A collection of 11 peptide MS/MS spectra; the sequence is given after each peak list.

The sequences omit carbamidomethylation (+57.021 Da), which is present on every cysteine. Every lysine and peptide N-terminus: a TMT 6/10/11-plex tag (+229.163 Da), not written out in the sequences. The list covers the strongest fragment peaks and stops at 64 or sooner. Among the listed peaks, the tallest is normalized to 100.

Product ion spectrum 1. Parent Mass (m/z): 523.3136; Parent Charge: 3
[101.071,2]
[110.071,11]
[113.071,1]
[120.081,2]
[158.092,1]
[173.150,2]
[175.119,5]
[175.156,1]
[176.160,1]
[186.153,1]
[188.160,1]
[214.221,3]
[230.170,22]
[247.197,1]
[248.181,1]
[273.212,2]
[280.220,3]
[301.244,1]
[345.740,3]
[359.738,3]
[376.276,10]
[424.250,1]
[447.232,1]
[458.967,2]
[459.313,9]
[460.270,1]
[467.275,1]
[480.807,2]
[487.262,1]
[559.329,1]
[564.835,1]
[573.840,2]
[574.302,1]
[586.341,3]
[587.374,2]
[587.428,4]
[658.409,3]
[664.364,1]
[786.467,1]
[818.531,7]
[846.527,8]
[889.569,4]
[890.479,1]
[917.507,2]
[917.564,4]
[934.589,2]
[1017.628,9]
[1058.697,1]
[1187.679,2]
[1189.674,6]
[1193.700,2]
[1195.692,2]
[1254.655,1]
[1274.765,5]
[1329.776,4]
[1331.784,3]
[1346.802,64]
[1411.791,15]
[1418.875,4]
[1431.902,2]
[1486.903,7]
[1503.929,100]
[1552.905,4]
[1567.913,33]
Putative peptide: KMQAQM[Oxidation]K (probable, 90%)
Precursor error: -0.3 ppm | Cleavages seen: 5 of 6 | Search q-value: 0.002 | Organism: Homo sapiens | Neutral mass: 1566.919 Da | Residues whose order the peaks leave open: Q5-M6
Fragment ions: 101.071 [immonium Q]; 230.170 [intact tag]; 359.738 [b2++]; 376.276 [y1]; 459.313 [y2-CH4SO]; 587.374 [y3-CH4SO]; 587.428 [b1]; 658.409 [y4-CH4SO]; 786.467 [y5-CH4SO]; 818.531 [a3]; 846.527 [b3]; 889.569 [a4]; 917.507 [y6-CH4SO]; 917.564 [b4]

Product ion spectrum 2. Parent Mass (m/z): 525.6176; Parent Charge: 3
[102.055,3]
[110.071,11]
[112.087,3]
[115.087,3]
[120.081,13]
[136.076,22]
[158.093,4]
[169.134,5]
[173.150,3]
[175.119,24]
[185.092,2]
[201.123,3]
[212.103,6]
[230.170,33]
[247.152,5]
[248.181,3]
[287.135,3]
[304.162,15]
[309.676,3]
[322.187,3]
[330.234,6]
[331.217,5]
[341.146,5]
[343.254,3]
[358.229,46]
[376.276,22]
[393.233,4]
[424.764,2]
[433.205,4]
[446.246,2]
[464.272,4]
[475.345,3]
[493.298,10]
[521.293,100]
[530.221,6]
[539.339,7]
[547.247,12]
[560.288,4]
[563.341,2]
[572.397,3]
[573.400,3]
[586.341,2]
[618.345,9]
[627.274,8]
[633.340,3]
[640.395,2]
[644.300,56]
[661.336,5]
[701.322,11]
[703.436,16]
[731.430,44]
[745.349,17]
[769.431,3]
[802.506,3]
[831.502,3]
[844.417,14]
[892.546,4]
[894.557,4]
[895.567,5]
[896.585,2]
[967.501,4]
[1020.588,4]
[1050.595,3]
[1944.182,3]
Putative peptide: QYPLVTPNEER (confident, 99%)
Precursor error: +0.4 ppm | Cleavages seen: 10 of 10 | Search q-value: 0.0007 | Organism: Homo sapiens | Neutral mass: 1573.831 Da | Residues whose order the peaks leave open: none
Fragment ions: 102.055 [immonium E]; 112.087 [immonium R-NH3]; 136.076 [immonium Y]; 158.093 [y1-NH3]; 175.119 [y1]; 201.123 [int VT]; 212.103 [int PN]; 230.170 [intact tag]; 287.135 [y2-NH3]; 304.162 [y2]; 330.234 [a1]; 341.146 [int PNE]; 358.229 [b1]; 433.205 [y3]; 493.298 [a2]; 521.293 [b2]; 530.221 [y4-NH3]; 547.247 [y4]; 618.345 [b3]; 627.274 [y5-NH3]; 644.300 [y5]; 703.436 [a4]; 731.430 [b4]; 745.349 [y6]; 844.417 [y7]

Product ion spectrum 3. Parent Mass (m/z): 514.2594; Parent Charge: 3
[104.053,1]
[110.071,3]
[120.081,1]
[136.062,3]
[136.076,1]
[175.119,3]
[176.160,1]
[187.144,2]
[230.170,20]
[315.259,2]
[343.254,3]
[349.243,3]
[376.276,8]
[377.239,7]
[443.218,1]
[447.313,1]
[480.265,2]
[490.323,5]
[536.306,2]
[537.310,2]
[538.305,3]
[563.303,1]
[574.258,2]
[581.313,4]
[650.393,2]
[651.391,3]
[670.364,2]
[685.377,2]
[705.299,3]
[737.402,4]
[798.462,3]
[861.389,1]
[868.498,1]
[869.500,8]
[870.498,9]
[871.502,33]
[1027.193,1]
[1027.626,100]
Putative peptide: SYTVGVMMMHR (probable, 90%)
Precursor error: +0.0 ppm | Cleavages seen: 8 of 10 | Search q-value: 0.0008 | Organism: Homo sapiens | Neutral mass: 1539.756 Da | Residues whose order the peaks leave open: S1-Y2, M9-H10
Fragment ions: 104.053 [immonium M]; 110.071 [immonium H]; 136.076 [immonium Y]; 175.119 [y1]; 230.170 [intact tag]; 443.218 [y3]; 480.265 [b2]; 563.303 [b3-H2O]; 574.258 [y4]; 581.313 [b3]; 705.299 [y5]; 737.402 [b5]; 861.389 [y7]

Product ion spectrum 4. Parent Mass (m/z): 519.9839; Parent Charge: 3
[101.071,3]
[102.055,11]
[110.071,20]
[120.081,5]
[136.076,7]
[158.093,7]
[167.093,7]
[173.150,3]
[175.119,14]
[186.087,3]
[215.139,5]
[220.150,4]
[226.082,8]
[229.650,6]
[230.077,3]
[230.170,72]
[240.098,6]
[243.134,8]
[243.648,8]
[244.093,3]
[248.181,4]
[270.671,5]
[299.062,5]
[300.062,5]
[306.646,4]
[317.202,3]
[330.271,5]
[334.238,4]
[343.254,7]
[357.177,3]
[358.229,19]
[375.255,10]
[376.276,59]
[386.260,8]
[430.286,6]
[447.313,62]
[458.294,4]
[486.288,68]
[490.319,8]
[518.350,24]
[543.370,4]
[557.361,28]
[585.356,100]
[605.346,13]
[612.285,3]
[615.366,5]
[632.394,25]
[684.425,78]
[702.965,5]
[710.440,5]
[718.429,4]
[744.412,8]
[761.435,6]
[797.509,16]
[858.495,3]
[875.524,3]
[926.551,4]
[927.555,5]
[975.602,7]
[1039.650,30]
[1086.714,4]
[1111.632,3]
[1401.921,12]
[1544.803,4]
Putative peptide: QQVVLENAAK (confident, 99%)
Precursor error: +0.4 ppm | Cleavages seen: 9 of 9 | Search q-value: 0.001 | Organism: Homo sapiens | Neutral mass: 1556.930 Da | Residues whose order the peaks leave open: none
Fragment ions: 101.071 [immonium Q]; 102.055 [immonium E]; 158.093 [int NA-CO]; 186.087 [int NA]; 215.139 [int LE-CO]; 226.082 [int EN-H2O]; 230.170 [intact tag]; 243.134 [int LE]; 244.093 [int EN]; 357.177 [int LEN]; 358.229 [b1]; 376.276 [y1]; 430.286 [y2-NH3]; 447.313 [y2]; 458.294 [a2]; 486.288 [b2]; 518.350 [y3]; 557.361 [a3]; 585.356 [b3]; 615.366 [y4-NH3]; 632.394 [y4]; 684.425 [b4]; 744.412 [y5-NH3]; 761.435 [y5]; 797.509 [b5]; 926.551 [b6]; 1111.632 [b8]

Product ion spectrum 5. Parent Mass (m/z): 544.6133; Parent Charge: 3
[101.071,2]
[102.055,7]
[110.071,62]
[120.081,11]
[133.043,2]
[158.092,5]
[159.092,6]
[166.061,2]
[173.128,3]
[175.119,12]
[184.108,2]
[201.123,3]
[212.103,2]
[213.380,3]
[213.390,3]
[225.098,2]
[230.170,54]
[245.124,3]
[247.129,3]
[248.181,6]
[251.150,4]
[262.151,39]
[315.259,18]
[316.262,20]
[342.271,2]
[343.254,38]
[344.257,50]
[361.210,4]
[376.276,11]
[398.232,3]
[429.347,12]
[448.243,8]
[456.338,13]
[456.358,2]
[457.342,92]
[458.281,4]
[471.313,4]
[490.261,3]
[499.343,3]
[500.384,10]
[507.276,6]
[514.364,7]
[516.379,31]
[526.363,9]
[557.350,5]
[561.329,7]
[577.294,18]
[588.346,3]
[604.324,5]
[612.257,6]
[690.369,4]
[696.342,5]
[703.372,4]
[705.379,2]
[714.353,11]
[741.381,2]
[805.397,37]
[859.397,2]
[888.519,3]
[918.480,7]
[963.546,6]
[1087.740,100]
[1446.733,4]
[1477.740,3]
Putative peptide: MSLEDLHSLDSR (confident, 99%)
Precursor error: -0.4 ppm | Cleavages seen: 10 of 11 | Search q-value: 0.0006 | Organism: Homo sapiens | Neutral mass: 1630.818 Da | Residues whose order the peaks leave open: L9-D10
Fragment ions: 102.055 [immonium E]; 110.071 [immonium H]; 158.092 [y1-NH3]; 175.119 [y1]; 230.170 [intact tag]; 245.124 [y2-NH3]; 262.151 [y2]; 361.210 [b1]; 448.243 [b2]; 490.261 [y4]; 561.329 [b3]; 577.294 [y5]; 690.369 [b4]; 696.342 [y6-H2O]; 714.353 [y6]; 805.397 [b5]; 918.480 [b6]

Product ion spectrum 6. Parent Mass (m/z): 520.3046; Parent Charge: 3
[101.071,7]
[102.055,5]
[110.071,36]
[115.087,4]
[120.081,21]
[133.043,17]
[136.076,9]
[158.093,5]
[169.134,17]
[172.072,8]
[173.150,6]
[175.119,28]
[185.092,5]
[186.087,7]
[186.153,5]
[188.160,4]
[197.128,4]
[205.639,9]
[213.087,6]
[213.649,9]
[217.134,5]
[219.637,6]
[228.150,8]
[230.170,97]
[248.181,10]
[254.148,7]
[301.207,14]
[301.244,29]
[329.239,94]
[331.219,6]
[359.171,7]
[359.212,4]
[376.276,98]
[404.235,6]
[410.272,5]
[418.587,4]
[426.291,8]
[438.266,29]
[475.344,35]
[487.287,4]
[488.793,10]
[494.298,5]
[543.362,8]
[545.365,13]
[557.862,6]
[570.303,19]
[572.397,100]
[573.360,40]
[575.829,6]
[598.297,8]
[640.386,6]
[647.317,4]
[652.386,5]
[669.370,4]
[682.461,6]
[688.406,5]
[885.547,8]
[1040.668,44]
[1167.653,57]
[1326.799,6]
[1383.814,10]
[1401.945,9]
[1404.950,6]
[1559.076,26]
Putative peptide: VPFNGQDPVK (confident, 98%)
Precursor error: -0.1 ppm | Cleavages seen: 6 of 9 | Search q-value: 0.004 | Organism: Homo sapiens | Neutral mass: 1557.892 Da | Residues whose order the peaks leave open: N4-D7
Fragment ions: 101.071 [immonium Q]; 120.081 [immonium F]; 230.170 [intact tag]; 301.244 [a1]; 329.239 [b1]; 359.171 [int PFN]; 376.276 [y1]; 426.291 [b2]; 475.344 [y2]; 545.365 [a3]; 572.397 [y3]; 573.360 [b3]

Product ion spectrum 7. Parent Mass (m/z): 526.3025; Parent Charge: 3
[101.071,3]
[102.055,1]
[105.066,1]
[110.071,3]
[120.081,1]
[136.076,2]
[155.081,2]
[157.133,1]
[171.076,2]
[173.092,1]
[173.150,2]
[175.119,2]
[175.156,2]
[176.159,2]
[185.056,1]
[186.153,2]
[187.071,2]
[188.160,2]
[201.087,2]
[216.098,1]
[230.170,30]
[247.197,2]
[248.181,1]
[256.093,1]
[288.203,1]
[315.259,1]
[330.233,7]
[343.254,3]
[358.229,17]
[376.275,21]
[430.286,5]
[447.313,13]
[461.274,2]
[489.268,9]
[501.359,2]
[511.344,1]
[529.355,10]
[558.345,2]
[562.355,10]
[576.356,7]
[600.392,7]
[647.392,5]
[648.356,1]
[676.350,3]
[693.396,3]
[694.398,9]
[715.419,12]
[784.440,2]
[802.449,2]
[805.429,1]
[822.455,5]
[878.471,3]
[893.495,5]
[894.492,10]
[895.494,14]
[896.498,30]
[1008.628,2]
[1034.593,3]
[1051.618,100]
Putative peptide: LSVADSQAEAK (confident, 99%)
Precursor error: -1.1 ppm | Cleavages seen: 10 of 10 | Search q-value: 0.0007 | Organism: Homo sapiens | Neutral mass: 1575.886 Da | Residues whose order the peaks leave open: none
Fragment ions: 101.071 [immonium Q]; 102.055 [immonium E]; 230.170 [intact tag]; 315.259 [a1]; 343.254 [b1]; 376.275 [y1]; 430.286 [b2]; 447.313 [y2]; 501.359 [a3]; 511.344 [b3-H2O]; 529.355 [b3]; 558.345 [y3-H2O]; 576.356 [y3]; 600.392 [b4]; 647.392 [y4]; 715.419 [b5]; 784.440 [b6-H2O]; 802.449 [b6]

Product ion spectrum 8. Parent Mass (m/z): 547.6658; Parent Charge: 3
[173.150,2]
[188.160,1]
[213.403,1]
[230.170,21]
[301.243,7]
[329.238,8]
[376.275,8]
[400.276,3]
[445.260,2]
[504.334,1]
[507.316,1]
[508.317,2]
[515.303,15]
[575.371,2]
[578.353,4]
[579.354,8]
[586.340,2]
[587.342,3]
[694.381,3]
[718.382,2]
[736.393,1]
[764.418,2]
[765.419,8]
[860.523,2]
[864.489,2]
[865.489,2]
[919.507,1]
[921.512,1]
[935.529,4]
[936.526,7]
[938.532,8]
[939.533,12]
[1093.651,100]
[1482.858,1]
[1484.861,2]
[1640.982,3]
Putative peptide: KASDLEYK (probable, 90%)
Precursor error: +0.1 ppm | Cleavages seen: 2 of 7 | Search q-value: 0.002 | Organism: Homo sapiens | Neutral mass: 1639.976 Da | Residues whose order the peaks leave open: K1-D4, L5-Y7
Fragment ions: 230.170 [intact tag]; 376.275 [y1]; 860.523 [b4]; 1640.982 [precursor]

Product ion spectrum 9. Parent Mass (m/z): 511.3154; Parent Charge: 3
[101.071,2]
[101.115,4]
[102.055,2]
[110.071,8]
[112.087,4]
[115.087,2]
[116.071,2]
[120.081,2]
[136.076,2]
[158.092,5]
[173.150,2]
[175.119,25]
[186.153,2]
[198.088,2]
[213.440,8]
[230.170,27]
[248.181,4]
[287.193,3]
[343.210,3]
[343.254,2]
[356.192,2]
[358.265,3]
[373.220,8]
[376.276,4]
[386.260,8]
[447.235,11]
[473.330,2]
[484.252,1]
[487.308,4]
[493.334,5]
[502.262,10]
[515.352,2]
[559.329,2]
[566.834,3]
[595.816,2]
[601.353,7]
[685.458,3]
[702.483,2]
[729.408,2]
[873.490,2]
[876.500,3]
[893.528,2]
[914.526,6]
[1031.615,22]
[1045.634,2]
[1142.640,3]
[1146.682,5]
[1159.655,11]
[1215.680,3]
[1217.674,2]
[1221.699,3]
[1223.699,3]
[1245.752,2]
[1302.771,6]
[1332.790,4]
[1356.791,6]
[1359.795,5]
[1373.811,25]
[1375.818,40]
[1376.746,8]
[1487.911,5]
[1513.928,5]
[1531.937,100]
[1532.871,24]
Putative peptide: GVTNQTGLKR (probable, 90%)
Precursor error: -0.3 ppm | Cleavages seen: 7 of 9 | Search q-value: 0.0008 | Organism: Homo sapiens | Neutral mass: 1530.924 Da | Residues whose order the peaks leave open: G7-K9
Fragment ions: 101.071 [immonium Q]; 112.087 [immonium R-NH3]; 158.092 [y1-NH3]; 175.119 [y1]; 230.170 [intact tag]; 287.193 [b1]; 358.265 [a2]; 386.260 [b2]; 487.308 [b3]; 515.352 [y2-NH3]; 601.353 [b4]; 685.458 [y4-NH3]; 702.483 [y4]; 729.408 [b5]; 1045.634 [y7]; 1146.682 [y8]; 1245.752 [y9]; 1531.937 [precursor]

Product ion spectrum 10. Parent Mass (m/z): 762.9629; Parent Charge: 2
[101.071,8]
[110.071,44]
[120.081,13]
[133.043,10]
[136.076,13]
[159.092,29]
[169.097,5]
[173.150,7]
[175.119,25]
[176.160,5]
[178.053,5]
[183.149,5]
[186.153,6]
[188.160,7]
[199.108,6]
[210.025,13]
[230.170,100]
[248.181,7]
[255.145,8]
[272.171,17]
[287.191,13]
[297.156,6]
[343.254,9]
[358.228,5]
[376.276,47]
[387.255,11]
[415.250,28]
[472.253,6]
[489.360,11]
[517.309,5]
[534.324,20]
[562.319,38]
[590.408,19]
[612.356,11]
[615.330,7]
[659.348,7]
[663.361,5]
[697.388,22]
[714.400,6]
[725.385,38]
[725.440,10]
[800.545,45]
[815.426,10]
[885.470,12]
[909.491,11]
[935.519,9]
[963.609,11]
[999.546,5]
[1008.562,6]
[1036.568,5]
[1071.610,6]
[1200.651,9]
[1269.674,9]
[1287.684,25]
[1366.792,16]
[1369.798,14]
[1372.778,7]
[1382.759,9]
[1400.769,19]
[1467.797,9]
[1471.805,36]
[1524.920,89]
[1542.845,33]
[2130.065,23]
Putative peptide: GQFYPITLK (confident, 99%)
Precursor error: -0.3 ppm | Cleavages seen: 7 of 8 | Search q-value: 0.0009 | Organism: Homo sapiens | Neutral mass: 1523.911 Da | Residues whose order the peaks leave open: P5-I6
Fragment ions: 101.071 [immonium Q]; 120.081 [immonium F]; 136.076 [immonium Y]; 230.170 [intact tag]; 287.191 [b1]; 376.276 [y1]; 387.255 [a2]; 415.250 [b2]; 489.360 [y2]; 534.324 [a3]; 562.319 [b3]; 590.408 [y3]; 697.388 [a4]; 725.385 [b4]; 800.545 [y5]; 935.519 [b6]; 963.609 [y6]; 1036.568 [b7]; 1524.920 [precursor]

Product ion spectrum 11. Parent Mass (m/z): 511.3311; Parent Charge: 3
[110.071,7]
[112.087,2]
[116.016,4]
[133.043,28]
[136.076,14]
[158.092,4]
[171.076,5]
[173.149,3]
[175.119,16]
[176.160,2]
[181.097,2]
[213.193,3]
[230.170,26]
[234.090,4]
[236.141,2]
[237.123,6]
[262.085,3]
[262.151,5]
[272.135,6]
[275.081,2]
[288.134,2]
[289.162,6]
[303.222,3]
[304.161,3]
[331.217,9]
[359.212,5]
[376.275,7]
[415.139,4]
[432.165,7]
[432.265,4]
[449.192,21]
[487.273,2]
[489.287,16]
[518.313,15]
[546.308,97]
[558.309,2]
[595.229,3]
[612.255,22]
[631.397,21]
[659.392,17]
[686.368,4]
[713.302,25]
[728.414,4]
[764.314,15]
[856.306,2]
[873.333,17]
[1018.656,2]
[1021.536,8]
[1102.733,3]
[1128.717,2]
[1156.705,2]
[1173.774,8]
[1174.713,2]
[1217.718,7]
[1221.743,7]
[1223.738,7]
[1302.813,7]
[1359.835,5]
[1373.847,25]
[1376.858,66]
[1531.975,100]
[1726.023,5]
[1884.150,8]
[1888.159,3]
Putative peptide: EAGAQLKK (probable, 90%)
Precursor error: +0.8 ppm | Cleavages seen: 6 of 7 | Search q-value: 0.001 | Organism: Homo sapiens | Neutral mass: 1530.971 Da | Residues whose order the peaks leave open: L6-K7
Fragment ions: 230.170 [intact tag]; 331.217 [a1]; 359.212 [b1]; 376.275 [y1]; 487.273 [b3]; 558.309 [b4]; 686.368 [b5]; 1102.733 [y6]; 1128.717 [a7]; 1156.705 [b7]; 1173.774 [y7]; 1531.975 [precursor]

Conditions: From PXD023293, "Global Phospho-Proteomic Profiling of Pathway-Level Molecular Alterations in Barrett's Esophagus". Source organism: Homo sapiens. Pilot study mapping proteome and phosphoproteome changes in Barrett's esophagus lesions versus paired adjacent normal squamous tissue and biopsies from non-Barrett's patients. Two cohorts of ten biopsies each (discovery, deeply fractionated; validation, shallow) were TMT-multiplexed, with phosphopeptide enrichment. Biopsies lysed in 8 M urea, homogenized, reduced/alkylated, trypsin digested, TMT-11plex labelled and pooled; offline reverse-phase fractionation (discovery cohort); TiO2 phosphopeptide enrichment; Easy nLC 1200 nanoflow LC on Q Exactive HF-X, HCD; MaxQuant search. Cleavage enzyme: trypsin. Tandem mass spectra were obtained on Q Exactive HF-X. The software merged each recognised isotope cluster into one peak at charge 1.